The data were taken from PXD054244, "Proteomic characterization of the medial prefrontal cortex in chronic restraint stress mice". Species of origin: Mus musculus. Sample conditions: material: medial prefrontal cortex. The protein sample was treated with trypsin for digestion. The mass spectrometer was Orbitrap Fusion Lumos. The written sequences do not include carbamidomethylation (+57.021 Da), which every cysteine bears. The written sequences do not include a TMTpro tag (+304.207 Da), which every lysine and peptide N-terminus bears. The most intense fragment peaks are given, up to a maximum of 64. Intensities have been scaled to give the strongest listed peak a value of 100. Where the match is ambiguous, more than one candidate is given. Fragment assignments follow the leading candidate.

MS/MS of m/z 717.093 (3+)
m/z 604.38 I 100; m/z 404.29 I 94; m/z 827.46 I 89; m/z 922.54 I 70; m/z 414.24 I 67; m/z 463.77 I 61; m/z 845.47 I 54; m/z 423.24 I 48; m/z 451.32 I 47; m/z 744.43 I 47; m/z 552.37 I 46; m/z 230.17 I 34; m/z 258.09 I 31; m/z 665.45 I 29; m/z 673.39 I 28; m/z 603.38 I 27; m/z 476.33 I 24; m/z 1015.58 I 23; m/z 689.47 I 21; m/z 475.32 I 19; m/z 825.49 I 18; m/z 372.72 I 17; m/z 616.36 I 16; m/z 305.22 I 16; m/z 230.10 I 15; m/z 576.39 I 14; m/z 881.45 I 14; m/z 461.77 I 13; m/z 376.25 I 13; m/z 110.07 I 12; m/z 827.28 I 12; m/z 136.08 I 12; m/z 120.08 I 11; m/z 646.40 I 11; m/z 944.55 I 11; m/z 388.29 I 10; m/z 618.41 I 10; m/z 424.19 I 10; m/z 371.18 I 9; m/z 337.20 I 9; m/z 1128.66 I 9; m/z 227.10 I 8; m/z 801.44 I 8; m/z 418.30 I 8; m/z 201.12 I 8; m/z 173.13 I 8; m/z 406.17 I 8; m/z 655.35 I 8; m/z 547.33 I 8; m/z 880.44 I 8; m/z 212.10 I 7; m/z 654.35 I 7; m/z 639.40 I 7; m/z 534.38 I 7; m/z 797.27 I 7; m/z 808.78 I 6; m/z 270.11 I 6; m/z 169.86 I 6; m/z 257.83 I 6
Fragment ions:
451.32: y1 +K
552.37: y2 +T
665.45: y3 +L
825.49: y4 +C
922.54: y5 +P
461.77: y5^2
404.29: b1 +V
616.36: b3 +PD
673.39: b4 +G
744.43: b5 +A
845.47: b6 +T
944.55: b7 +V
1015.58: b8 +A
1128.66: b9 +L
827.46: b6-H2O
173.13: int. TV-CO
201.12: int. TV
230.10: int. PC-CO
258.09: int. PC
270.11: int. PDG
371.18: int. PCL
305.22: cleaved tag
Match: VPDGATVALVPCLTK
Confidence: almost certain, 99%
Modifications: only the fixed ones
Calculated mass: 2148.2474 Da
Protein: Plexin-B1 (Plxnb1, Q8CJH3)
Location: 1825-1839
Precursor neutral mass: 2148.257 Da
Order taken from the database: P2-D3